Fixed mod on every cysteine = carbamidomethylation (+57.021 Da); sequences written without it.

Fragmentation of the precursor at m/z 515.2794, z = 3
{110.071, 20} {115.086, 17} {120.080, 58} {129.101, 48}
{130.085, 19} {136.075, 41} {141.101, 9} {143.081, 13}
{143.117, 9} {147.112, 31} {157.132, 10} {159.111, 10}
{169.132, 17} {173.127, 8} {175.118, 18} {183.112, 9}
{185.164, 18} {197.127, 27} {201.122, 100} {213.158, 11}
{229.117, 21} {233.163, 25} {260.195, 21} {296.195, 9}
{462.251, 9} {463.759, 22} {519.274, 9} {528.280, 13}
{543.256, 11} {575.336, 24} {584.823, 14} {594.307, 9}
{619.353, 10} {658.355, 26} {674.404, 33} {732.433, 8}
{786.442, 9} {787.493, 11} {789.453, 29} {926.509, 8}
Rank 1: DLFIQ(deam)HGLTTNRK
Certainty: high, 99%
Modified residues: deamidation on Q5 | Chemical formula: C68H110N20O21 | Error: +0.6 ppm | Precursor neutral mass: 1542.816 Da | Order not shown by the fragments: D1-L2, T9-R12
Annotation: imm(H) = 110.071; imm(F) = 120.080; y1-18 = 129.101; y1-17 = 130.085; y1 = 147.112; a2 = 201.122; b2 = 229.117; y8^2 = 463.759; y9-18^2 = 519.274; y9^2 = 528.280; y10^2 = 584.823; y5 = 619.353; y11^2 = 658.355; y6 = 732.433; y7 = 789.453; y8 = 926.509

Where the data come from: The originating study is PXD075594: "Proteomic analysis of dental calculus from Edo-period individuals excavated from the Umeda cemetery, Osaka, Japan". Digestion enzyme: trypsin. Spectra from Q Exactive Plus, fragmentation method HCD.